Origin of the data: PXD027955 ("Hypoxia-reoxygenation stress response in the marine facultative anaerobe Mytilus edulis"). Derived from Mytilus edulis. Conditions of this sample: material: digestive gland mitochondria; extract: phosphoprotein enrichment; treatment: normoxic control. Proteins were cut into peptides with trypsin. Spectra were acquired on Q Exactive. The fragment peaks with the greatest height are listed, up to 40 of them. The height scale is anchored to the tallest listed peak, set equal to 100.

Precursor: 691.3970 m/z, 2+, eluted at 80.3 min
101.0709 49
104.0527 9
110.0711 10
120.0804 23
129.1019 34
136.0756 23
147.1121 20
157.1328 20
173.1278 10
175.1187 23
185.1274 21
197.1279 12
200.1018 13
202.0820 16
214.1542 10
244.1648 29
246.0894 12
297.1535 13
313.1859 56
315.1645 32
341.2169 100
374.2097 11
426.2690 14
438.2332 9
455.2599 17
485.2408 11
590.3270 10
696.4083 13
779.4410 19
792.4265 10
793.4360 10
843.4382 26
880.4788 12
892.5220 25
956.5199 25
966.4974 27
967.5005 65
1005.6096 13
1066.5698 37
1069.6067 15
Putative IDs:
#1 LAQLLM[Oxidation]LQNPPK (0.99)
PTMs: oxidation on M6; Precursor error: -0.3 ppm; Cleavages seen: 9 of 11; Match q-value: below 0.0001; Order taken from the database: L1-A2, L7-Q8
Fragment assignments: y_1 at 147.11; y_2 at 244.16; y_3 at 341.22; y_4 at 455.26; y_6 at 696.41; y_7 at 843.44; y_8 at 956.52; y_9 at 1069.61; b_2 at 185.13; b_3 at 313.19; b_4 at 426.27; y_1-H2O at 129.10; y_4-NH3 at 438.23; y_7-CH4SO at 779.44; y_8-CH4SO at 892.52; y_9-CH4SO at 1005.61; a_2 at 157.13; int(AQ) at 200.10; int(LLM[Oxidation]) at 374.21; Imm-Q at 101.07; Imm-M at 104.05